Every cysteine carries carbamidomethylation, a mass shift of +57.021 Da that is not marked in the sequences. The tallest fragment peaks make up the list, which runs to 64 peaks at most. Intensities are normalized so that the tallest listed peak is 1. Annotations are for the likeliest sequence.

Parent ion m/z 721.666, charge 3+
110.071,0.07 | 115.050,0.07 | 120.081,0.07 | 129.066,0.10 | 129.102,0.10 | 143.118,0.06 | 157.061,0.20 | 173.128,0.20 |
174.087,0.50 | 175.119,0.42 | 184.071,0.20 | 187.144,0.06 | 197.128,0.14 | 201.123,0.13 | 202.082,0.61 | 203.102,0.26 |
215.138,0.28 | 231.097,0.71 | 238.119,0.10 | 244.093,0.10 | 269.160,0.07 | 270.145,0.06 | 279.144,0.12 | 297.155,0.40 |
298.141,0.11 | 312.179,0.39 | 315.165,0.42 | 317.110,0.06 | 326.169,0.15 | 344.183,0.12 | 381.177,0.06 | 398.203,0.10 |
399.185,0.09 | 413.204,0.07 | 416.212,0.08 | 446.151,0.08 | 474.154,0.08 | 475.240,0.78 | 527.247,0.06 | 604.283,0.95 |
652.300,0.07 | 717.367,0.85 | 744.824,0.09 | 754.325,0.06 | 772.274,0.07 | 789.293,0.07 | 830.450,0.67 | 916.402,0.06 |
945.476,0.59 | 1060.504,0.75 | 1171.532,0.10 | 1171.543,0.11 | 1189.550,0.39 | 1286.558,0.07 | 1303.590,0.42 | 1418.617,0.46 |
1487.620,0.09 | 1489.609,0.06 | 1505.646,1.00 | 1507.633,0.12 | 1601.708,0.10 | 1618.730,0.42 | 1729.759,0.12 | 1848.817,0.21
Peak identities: y1 +R (175.119), y2 +H (312.179), y3 +Y (475.240), y4 +E (604.283), y5 +L (717.367), y6 +L (830.450), y7 +D (945.476), y8 +D (1060.504), y9 +E (1189.550), y10 +N (1303.590), y10 2+ (652.300), y11 +D (1418.617), y12 +S (1505.646), y13 +I (1618.730), y15 +TE (1848.817), b2 +NS (202.082), b3 +I (315.165), b4 +T (416.212), y9-H2O (1171.543), y10-NH3 (1286.558), y13-NH3 (1601.708), y14-H2O (1729.759), y15-NH3 2+ (916.402), b2-H2O (184.071), b3-H2O (297.155), b3-NH3 (298.141), b4-H2O (398.203), b4-NH3 (399.185), b5-H2O (527.247), a2 (174.087), internal-SI-CO (173.128), internal-IT-CO (187.144), internal-IT-H2O (197.128), internal-SI (201.123), internal-TE-CO (203.102), internal-IT (215.138), internal-TE (231.097), internal-NE (244.093), internal-SDN (317.110), internal-ITE-H2O (326.169), internal-ITE (344.183), internal-SDNE (446.151), imm H (110.071)
Leading candidate: NSITEISDNEDDLLEYHR [99%]
Modifications: none | Calculated monoisotopic mass: 2161.9764 Da | Backbone bonds with an ion: 16 of 17 | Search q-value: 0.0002 | Residues whose order the peaks leave open: N1-S2

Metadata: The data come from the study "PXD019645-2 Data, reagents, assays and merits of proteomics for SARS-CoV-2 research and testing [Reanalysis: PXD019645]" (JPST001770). The protein sample was treated with trypsin for digestion. The spectra were recorded on Orbitrap Fusion Lumos.